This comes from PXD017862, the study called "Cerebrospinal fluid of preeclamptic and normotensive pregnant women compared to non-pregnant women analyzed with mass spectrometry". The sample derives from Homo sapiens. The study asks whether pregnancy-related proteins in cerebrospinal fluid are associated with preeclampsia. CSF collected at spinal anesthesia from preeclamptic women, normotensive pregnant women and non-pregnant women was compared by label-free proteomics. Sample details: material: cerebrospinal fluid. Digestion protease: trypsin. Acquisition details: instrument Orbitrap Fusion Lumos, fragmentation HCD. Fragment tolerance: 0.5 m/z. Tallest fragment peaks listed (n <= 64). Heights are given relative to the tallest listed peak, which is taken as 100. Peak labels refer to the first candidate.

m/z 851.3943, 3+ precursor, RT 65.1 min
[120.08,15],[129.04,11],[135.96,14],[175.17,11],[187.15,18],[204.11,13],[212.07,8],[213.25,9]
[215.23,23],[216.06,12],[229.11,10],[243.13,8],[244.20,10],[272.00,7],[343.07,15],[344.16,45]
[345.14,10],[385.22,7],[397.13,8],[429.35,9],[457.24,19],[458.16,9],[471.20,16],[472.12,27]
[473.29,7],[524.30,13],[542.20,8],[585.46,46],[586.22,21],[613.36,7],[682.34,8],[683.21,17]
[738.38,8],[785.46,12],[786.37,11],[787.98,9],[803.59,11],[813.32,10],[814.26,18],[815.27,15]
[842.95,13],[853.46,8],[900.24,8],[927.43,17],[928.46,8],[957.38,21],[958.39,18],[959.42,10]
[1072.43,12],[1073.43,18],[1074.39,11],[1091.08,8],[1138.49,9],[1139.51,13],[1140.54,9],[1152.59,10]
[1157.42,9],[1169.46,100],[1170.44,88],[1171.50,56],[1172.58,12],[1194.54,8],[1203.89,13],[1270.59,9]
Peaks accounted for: 1169.46: y10 or y21++, 585.46: y10++, 344.16: b3, 215.23: b2, 957.38: y8, 457.24: b4, 187.15: a2, 927.43: b9, 120.08: imm F, 135.96: imm Y, 1139.51: b11, 524.30: y4, 1072.43: y9, 785.46: y6, 175.17: y1, 813.32: y14++, 1140.54: b11 13C, 1270.59: b12, 928.46: b9 13C, 900.24: y7
Interpretation: TLEIPGNSDPN(deam)MIPDGDFNSYVR (30%); else TLEIPGN(deam)SDPNMIPDGDFNSYVR (10%); else another sequence or form (60%)
Observed mass: 2551.161 Da